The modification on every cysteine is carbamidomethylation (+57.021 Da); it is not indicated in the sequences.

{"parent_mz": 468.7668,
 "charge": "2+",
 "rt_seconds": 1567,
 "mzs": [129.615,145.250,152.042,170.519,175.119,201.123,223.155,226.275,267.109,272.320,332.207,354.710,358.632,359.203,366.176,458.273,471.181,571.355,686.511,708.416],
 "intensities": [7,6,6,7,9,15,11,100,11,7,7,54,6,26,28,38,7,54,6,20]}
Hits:
- VEHIVPSR	0.99
Theoretical neutral mass: 935.5189 Da
Intensity explained: 60%
Bonds covered: 5 of 7
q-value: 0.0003
Species: Chlamydomonas reinhardtii
Neutral mass: 935.519 Da
Residues the ladder does not order: V1-E2, P6-S7
Peak annotations:
  175.119 y1
  201.123 a2
  267.109 internal EH
  354.710 y6 2+
  359.203 y3
  366.176 b3
  458.273 y4
  571.355 y5
  708.416 y6

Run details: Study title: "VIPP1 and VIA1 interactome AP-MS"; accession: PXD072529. The study's record names Synechocystis sp. PCC 6803 and Chlamydomonas reinhardtii. Sample conditions: extract: co-immunoprecipitation eluate, in-gel trypsin digest. Enzymatic digestion was performed using trypsin. Fragmented by HCD.